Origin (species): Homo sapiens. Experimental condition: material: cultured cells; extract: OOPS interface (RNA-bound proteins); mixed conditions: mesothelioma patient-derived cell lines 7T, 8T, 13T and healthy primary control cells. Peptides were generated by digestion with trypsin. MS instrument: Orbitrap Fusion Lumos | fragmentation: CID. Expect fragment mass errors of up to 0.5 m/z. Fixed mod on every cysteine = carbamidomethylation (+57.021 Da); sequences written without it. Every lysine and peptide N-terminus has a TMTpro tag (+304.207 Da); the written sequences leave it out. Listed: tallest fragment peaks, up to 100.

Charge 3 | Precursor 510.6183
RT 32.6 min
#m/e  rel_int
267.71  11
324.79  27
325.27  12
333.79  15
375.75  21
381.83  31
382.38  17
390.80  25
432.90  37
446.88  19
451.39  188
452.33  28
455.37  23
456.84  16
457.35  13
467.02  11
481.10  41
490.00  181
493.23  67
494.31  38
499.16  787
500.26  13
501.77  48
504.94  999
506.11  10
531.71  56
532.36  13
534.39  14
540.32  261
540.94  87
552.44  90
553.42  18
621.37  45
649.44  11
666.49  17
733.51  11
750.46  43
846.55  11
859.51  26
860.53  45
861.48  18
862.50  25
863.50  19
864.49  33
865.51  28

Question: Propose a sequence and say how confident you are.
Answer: STQENNTK
Estimated confidence: 0.99
Next best: none

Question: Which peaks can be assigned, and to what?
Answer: 451.39 [y1], 552.44 [y2], 390.80 [y4²⁺], 455.37 [y5²⁺], 493.23 [b2], 621.37 [b3], 750.46 [b4], 375.75 [b4²⁺], 864.49 [b5], 432.90 [b5²⁺], 490.00 [b6²⁺], 540.32 [b7²⁺], 381.83 [y4-H2O²⁺], 504.94 [parent-H2O³⁺], 452.33 [y1 iso1], 553.42 [y2 iso1]

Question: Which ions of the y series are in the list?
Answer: y1, y2, y4 and y5.

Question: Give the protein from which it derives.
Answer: Nucleolysin TIAR (TIAL1, Q01085), residues 182 to 189.

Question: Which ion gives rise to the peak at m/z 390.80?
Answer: The ion y4²⁺ gives the peak at m/z 390.80; it corresponds to the last 4 residues (NNTK), charge 2+.